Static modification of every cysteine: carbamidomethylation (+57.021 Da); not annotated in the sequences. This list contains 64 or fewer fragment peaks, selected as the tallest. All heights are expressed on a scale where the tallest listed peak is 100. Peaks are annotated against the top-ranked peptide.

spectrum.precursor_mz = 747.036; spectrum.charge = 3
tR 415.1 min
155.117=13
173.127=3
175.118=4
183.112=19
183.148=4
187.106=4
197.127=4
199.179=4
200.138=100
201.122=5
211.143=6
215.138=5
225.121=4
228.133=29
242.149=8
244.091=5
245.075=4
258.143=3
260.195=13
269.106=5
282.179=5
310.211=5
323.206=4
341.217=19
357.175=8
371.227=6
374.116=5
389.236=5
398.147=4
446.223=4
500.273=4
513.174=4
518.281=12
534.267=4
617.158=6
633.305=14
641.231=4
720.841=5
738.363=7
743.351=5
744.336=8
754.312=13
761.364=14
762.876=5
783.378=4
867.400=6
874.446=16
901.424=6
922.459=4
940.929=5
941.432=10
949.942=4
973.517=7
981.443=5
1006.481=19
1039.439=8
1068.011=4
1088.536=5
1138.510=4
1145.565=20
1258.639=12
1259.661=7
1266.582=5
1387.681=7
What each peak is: 260.20 [y2], 389.24 [y3], 518.28 [y4], 633.31 [y5], 761.36 [y6], 874.45 [y7], 973.52 [y8], 1088.54 [y9], 1145.57 [y10], 1258.64 [y11], 1387.68 [y12], 762.88 [y13^2], 949.94 [y16^2], 1006.48 [y17^2], 228.13 [b2], 341.22 [b3], 981.44 [b8], 1266.58 [b11], 371.23 [y3-H2O], 500.27 [y4-H2O], 743.35 [y6-H2O], 744.34 [y6-NH3], 940.93 [y16-H2O^2], 941.43 [y16-NH3^2], 323.21 [b3-H2O], 200.14 [a2], 242.15 [internal LQ], 244.09 [internal QD], 245.08 [internal DE], 269.11 [internal MH], 357.18 [internal LQD], 374.12 [internal DEE], 398.15 [internal MHE], 513.17 [internal DMHE]
Sequences that fit:
1) NLLQDMHEIGDVLQDEELK	99%
Formula: C95H155N25O35S; Intensity explained: 69%; Backbone bonds with an ion: 14 of 18; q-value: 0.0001; Source protein: Kinesin-like protein (TRIADDRAFT_54045, B3RQY5); Order not fixed by the main ion series: N1-L2, Q4-M6, L18-K19

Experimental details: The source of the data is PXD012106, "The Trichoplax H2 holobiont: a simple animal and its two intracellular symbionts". The origin of the sample is Trichoplax sp. H2. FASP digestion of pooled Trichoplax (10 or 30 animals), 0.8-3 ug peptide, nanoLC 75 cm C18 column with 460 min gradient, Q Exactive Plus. Conditions of this sample: material: whole animals. Protein cleavage by trypsin. The spectra were recorded with HCD fragmentation.